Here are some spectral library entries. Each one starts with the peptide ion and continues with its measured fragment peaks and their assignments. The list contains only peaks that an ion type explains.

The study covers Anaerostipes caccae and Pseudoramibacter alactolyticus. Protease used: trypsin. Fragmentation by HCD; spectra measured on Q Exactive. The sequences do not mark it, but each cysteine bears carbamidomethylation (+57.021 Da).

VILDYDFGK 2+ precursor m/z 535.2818
mz=84.08; i=13; annotation=imm. K-17
mz=86.10; i=100; annotation=imm. L/I
mz=120.08; i=17; annotation=imm. F
mz=129.10; i=22; annotation=y1-18
mz=130.09; i=7; annotation=y1-17
mz=136.08; i=19; annotation=imm. Y
mz=147.11; i=13; annotation=y1
mz=185.16; i=53; annotation=a2
mz=186.12; i=2; annotation=y2-18
mz=201.12; i=3; annotation=LD-28 internal
mz=204.13; i=7; annotation=y2
mz=213.16; i=17; annotation=b2
mz=229.12; i=4; annotation=LD internal
mz=251.10; i=2; annotation=DY-28 internal
mz=279.10; i=4; annotation=DY internal
mz=351.20; i=16; annotation=y3
mz=394.12; i=3; annotation=DYD internal
mz=466.22; i=5; annotation=y4
mz=507.20; i=3; annotation=LDYD internal
mz=744.32; i=10; annotation=y6
mz=857.40; i=18; annotation=y7
Probability correct: 0.99

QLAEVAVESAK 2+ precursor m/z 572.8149
mz=84.04; i=76; annotation=imm. E-18
mz=84.08; i=32; annotation=imm. K-17
mz=86.10; i=66; annotation=imm. L/I
mz=101.07; i=56; annotation=a1
mz=102.06; i=51; annotation=imm. E
mz=129.10; i=47; annotation=y1-18
mz=130.09; i=15; annotation=y1-17
mz=147.11; i=45; annotation=y1
mz=171.11; i=10; annotation=VA internal
mz=173.09; i=10; annotation=AE-28 internal
mz=185.13; i=16; annotation=LA internal
mz=200.14; i=17; annotation=y2-18
mz=201.09; i=68; annotation=AE internal
mz=214.15; i=100; annotation=a2
mz=218.15; i=21; annotation=y2
mz=224.14; i=29; annotation=b2-18
mz=225.12; i=10; annotation=b2-17
mz=242.15; i=33; annotation=b2
mz=295.18; i=16; annotation=b3-18
mz=296.16; i=27; annotation=b3-17
mz=300.15; i=18; annotation=AEV internal
mz=305.18; i=48; annotation=y3
mz=313.19; i=12; annotation=b3
mz=424.22; i=20; annotation=b4-18
mz=425.20; i=22; annotation=b4-17
mz=434.22; i=36; annotation=y4
mz=523.29; i=15; annotation=b5-18
mz=533.29; i=34; annotation=y5
mz=563.81; i=54; annotation=prec-18(2+)
mz=594.32; i=12; annotation=b6-18
mz=595.32; i=18; annotation=b6-17
mz=604.33; i=82; annotation=y6
mz=693.40; i=13; annotation=b7-18
mz=703.40; i=54; annotation=y7
mz=814.43; i=18; annotation=y8-18
mz=822.43; i=12; annotation=b8-18
mz=832.43; i=29; annotation=y8
mz=903.48; i=71; annotation=y9
Probability correct: 0.99